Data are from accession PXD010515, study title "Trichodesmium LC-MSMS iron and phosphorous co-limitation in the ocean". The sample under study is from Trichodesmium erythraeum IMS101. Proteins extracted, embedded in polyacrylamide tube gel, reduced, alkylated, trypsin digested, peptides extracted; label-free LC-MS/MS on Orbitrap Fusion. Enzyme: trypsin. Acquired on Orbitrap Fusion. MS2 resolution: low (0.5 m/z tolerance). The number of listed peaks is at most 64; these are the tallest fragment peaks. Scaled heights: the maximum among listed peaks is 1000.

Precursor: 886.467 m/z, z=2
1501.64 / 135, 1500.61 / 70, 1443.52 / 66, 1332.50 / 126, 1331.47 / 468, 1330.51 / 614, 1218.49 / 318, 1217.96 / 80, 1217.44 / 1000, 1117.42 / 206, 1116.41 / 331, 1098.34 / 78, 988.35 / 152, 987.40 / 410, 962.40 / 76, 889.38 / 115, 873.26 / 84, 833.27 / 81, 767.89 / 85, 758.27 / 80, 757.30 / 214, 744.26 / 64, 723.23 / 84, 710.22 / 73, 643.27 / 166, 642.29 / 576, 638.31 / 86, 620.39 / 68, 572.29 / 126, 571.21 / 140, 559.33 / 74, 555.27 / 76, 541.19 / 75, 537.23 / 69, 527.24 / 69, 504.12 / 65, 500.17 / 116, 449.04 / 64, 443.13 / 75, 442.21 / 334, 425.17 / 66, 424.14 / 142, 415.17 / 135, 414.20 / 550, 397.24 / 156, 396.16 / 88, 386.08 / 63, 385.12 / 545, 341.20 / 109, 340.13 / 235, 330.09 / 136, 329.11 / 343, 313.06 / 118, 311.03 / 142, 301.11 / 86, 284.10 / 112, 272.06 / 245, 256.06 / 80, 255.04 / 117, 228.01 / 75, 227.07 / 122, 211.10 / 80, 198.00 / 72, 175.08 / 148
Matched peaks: y1 at 175.08, y3 at 385.12, y4 at 500.17, y5 at 571.21, y6 at 642.29, y7 at 757.30, y9 at 987.40, y10 at 1116.41, y11 at 1217.44, y12 at 1330.51, y13 at 1443.52, b4 at 329.11, b5 at 442.21, b6 at 555.27, y10-H2O at 1098.34, b4-H2O at 311.03, b5-H2O at 424.14, b6-H2O at 537.23, b7-H2O at 638.31, a4 at 301.11, a5 at 414.20, a6 at 527.24, y2-NH3 or b3-NH3 at 255.04, y2 or b3 at 272.06, y3 M+1 at 386.08, b5 M+1 at 443.13, y6 M+1 at 643.27, y7 M+1 at 758.27, y9 M+1 at 988.35, y10 M+1 at 1117.42, y12 M+1 at 1331.47
Ranking:
1. TGLGIITEVMDAADLPR, confident
Modifications: none
Share of listed intensity explained: 69%
Bond coverage: 11 of 16
Protein's organism: Trichodesmium erythraeum
Observed mass: 1770.919 Da
Order taken from the database: T1-G4, V9-M10, L15-P16